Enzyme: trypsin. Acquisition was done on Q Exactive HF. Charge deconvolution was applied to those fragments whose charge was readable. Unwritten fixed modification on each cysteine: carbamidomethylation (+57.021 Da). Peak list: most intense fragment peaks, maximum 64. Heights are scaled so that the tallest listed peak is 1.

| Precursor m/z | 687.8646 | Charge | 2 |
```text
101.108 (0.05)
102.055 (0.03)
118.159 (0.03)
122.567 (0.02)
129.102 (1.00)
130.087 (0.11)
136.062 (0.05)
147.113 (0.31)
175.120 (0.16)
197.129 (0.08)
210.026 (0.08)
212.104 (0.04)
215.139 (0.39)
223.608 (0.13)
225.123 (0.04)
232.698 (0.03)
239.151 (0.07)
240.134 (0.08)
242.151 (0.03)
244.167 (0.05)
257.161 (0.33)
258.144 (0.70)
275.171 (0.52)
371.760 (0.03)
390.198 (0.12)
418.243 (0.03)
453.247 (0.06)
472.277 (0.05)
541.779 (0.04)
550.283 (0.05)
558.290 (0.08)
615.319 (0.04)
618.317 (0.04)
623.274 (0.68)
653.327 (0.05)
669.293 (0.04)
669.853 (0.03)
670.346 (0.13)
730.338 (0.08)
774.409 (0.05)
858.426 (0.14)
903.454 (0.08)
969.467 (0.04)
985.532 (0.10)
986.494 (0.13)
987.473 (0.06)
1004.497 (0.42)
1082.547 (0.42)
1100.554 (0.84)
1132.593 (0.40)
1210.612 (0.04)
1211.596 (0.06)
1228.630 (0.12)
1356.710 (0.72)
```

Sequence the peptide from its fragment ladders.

The precursor m/z of 687.8646 at charge 2+ translates to a neutral mass of 1373.715 Da.

y series, C-terminal residue first, counted from water plus a proton (19.018):
y1 147.113: +128.095 = K
y2 275.171: +128.058 = Q
y3 390.198: +115.027 = D
y5 618.317: +228.119 = tentatively D + L/I, or E + V, order unknown
y6 774.409: +156.092 = R
y7 903.454: +129.045 = E
y8 1004.497: +101.043 = T
y9 1132.593: +128.096 = K
Step from the final y ion to the whole peptide (MH+): 242.13 = tentatively E + L/I, or K + N, order unknown

b ions: N-terminus first, starting mass one proton (1.007):
b 472.277: +471.270 = a gap that this step does not resolve
b 985.532: +513.255 = a gap that this step does not resolve
b 1100.554: +115.022 = D
b 1228.630: +128.076 = Q
Spacing between the final b ion and MH+ minus water: 128.08 = K

Combined: (242.13 Da)KTER(228.119 Da)DQK. These steps give only the mass of each gap.

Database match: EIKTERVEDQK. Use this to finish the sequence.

The gap of 242.13 is EI, calculated 242.127.
The gap of 228.119 is VE, calculated 228.111.
Total: 1373.715 Da calculated, 1373.715 Da from the precursor.

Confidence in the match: 99%
Explained peaks:
101.108 → imm K
102.055 → a1
129.102 → y1-H2O
130.087 → y1-NH3
147.113 → y1
215.139 → a2
225.123 → b2-H2O
257.161 → y2-H2O
258.144 → y2-NH3
275.171 → y2
390.198 → y3
472.277 → b4
541.779 → b9-H2O++
558.290 → y9-NH3++
618.317 → y5
774.409 → y6
903.454 → y7
985.532 → b8
986.494 → y8-H2O
987.473 → y8-NH3
1004.497 → y8
1082.547 → b9-H2O
1100.554 → b9
1132.593 → y9
1210.612 → b10-H2O
1211.596 → b10-NH3
1228.630 → b10